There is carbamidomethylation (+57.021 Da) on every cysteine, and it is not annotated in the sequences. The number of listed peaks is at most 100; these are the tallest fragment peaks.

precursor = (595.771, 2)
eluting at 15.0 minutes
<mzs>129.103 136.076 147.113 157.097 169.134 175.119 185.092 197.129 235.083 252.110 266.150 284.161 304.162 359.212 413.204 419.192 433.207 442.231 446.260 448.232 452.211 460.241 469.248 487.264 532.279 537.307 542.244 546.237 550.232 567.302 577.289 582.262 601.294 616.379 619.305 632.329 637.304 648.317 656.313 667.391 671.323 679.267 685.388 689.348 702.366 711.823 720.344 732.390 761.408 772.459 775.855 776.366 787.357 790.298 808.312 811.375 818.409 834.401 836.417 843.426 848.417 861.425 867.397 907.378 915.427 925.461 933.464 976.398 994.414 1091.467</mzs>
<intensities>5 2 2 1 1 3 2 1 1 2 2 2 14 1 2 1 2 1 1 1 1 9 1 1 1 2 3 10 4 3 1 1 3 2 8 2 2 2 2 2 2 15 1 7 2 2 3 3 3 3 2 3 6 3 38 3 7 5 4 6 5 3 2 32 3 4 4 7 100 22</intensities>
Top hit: VPSVEEMDER
Confidence: almost certain
Chemical formula: C48H79N13O20S
Matched intensity: 65%
Protein match: 5-methyltetrahydropteroyltriglutamate--homocysteine S-methyltransferase (PPAR00522_LOCUS6265, A0A7S0UVU7)
Location: 734-743
Residues the ladder does not order: none
Labelled peaks: 157.097 (int(PS-28)) | 169.134 (a2) | 175.119 (y1) | 185.092 (int(PS)) | 197.129 (b2) | 266.150 (b3-18) | 284.161 (b3) | 304.162 (y2) | 413.204 (int(PSVE)) | 419.192 (y3) | 542.244 (int(PSVEE)) | 546.237 (y9^2) | 550.232 (y4) | 679.267 (y5) | 790.298 (y6-18) | 808.312 (y6) | 907.378 (y7) | 976.398 (y8-18) | 994.414 (y8) | 1091.467 (y9)

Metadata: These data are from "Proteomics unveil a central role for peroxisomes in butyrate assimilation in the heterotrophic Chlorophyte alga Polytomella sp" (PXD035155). Sampled organism(s): Polytomella sp. SAG 198.80. The study asks which metabolic pathways let the non-photosynthetic green alga Polytomella sp. assimilate butyrate, a volatile fatty acid found in dark fermentation effluents. Cells were grown on acetate or butyrate at 1 gC/L, sampled in exponential phase and compared by label-free quantitative proteomics, with three biological replicates per carbon source. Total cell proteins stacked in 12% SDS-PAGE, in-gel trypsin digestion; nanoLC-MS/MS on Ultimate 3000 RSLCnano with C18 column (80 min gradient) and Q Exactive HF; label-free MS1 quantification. Experimental condition: strain: SAG 198.80; material: cells; medium: HAP medium with acetate (1 gC/L); time: exponential growth phase. The proteins were cleaved with trypsin. Which instrument? Q Exactive HF.